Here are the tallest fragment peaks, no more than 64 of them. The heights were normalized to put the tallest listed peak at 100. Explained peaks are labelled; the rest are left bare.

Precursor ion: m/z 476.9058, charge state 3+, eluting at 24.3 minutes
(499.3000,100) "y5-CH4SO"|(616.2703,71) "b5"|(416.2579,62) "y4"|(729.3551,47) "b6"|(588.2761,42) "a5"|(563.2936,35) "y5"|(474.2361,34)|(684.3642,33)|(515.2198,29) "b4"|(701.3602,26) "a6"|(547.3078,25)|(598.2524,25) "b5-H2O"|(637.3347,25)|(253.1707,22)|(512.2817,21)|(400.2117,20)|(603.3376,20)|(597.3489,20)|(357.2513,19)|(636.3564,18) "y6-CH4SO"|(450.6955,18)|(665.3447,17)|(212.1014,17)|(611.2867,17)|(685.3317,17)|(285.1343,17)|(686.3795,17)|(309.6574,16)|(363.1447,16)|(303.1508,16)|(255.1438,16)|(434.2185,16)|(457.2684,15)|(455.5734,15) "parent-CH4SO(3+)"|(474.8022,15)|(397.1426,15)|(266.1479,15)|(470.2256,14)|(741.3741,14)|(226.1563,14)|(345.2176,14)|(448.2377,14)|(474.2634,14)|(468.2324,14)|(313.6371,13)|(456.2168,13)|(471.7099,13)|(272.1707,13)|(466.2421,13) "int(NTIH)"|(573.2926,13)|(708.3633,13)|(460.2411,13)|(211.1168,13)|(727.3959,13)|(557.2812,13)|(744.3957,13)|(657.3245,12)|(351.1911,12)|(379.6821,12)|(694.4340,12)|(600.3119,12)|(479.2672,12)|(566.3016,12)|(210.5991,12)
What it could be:
#1 DRENTIHM[+15.9949]AIGR 90%
Formula: C57H97N21O20S
Share of listed intensity explained: 37%
Backbone bonds with an ion: 5 of 11
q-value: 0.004
Observed mass: 1427.696 Da

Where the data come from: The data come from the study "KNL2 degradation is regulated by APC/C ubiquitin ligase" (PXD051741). The specimen is from Arabidopsis thaliana. Experimental condition: extract: IgG bead affinity purification, in-gel tryptic digest. The proteins had been digested by trypsin. Acquired on maXis.